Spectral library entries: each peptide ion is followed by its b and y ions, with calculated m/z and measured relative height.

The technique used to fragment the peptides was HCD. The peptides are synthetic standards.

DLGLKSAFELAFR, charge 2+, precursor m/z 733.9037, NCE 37
175.1190	15	y1
229.1183	40	b2
286.1397	68	b3
322.1874	4	y2
393.2245	6	y3
399.2238	4	b4
506.3085	17	y4
534.7955	9	y9^2
591.3375	1	y10^2
614.3508	3	b6
619.8482	2	y11^2
635.3511	9	y5
676.3903	4	y12^2
782.4196	19	y6
853.4567	30	y7
940.4887	100	y8
961.4989	1	b9
1068.5836	43	y9
1181.6677	4	y10
1238.6892	10	y11

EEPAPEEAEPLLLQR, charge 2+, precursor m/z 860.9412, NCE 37
175.1190	11	y1
259.0925	33	b2
303.1775	7	y2
356.1452	38	b3
416.2616	12	y3
427.1823	20	b4
524.2351	2	b5
529.3456	8	y4
642.4297	3	y5
647.8537	10	y11^2
683.3723	1	y12^2
739.4825	100	y6
868.5251	21	y7
939.5622	31	y8
1068.6047	32	y9
1197.6473	18	y10
1294.7002	64	y11
1365.7373	7	y12
1462.7900	6	y13

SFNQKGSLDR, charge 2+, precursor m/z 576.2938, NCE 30
175.1190	16	y1
235.1077	20	b2
290.1459	8	y2
402.2221	2	y7^2
403.2299	7	y3
459.2436	23	y8^2
490.2620	11	y4
532.7778	13	y9^2
547.2834	100	y5
605.3042	11	b5
662.3256	2	b6
675.3784	2	y6
803.4370	2	y7
917.4799	48	y8